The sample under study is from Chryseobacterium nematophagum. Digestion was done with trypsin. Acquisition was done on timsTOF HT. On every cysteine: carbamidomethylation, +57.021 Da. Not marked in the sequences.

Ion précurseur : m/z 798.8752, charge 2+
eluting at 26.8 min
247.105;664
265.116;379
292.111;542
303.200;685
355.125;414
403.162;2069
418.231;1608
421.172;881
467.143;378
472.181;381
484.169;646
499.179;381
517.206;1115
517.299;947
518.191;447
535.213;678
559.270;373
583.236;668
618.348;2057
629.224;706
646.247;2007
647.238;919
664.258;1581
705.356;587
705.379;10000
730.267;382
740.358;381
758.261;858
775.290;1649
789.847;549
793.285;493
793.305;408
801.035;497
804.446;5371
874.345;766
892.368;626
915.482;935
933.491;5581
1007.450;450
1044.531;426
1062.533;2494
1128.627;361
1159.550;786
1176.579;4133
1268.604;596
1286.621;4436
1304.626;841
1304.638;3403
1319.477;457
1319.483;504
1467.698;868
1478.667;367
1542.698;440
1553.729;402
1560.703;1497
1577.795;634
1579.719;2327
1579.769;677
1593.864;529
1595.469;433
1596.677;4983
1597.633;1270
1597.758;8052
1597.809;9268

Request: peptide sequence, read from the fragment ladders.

Given a precursor m/z of 798.8752 and a charge of 2+, the neutral mass equals 1595.736 Da.

For the y series, read from the C-terminus and start from water plus a proton (19.018):
y? 303.200: +284.182 = perhaps K + R (order unknown)
y? 418.231: +115.031 = D
y? 517.299: +99.068 = V
y? 618.348: +101.049 = T
y? 705.379: +87.031 = S
y? 804.446: +99.067 = V
y? 933.491: +129.045 = E
y? 1062.533: +129.042 = E
y? 1176.579: +114.046 = N
y? 1304.638: +128.059 = Q
y? 1467.698: +163.060 = Y
MH+ exceeds the last y ion by 129.05, corresponding to E

Here is the b series, read from the N-terminus and starting from a proton (1.007):
b? 421.172: +420.165 = a stretch of undetermined residues
b? 535.213: +114.041 = N
b? 664.258: +129.045 = E
b? 793.305: +129.047 = E
b? 892.368: +99.063 = V

Reading, N- to C-terminus: EYQNEEVSTVD[284.182 Da] (unresolved stretches are given as masses).

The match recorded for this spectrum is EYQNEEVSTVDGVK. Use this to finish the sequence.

GVK accounts for the 284.182 gap (calc. 284.185).
Total: 1595.731 Da calculated, 1595.736 Da from the precursor.

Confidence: 99%
Fragment ions: y7 705.379 | y9 933.491 | y8 804.446 | y12-H2O 1286.621 | y11 1176.579 | y12 1304.638 | y10 1062.533 | b3-H2O 403.162 | y6 618.348 | b5-H2O 646.247 | b6-H2O 775.290 | y4 418.231 | b5 664.258 | b4-H2O 517.206 | y5 517.299 | y9-H2O 915.482 | b5-NH3 647.238 | b3 421.172 | y13 1467.698 | y11-NH3 1159.550 | y3 303.200 | b4 535.213 | b7 892.368 | b4-NH3 518.191 | y10-H2O 1044.531 | b6 793.305 | a2 265.116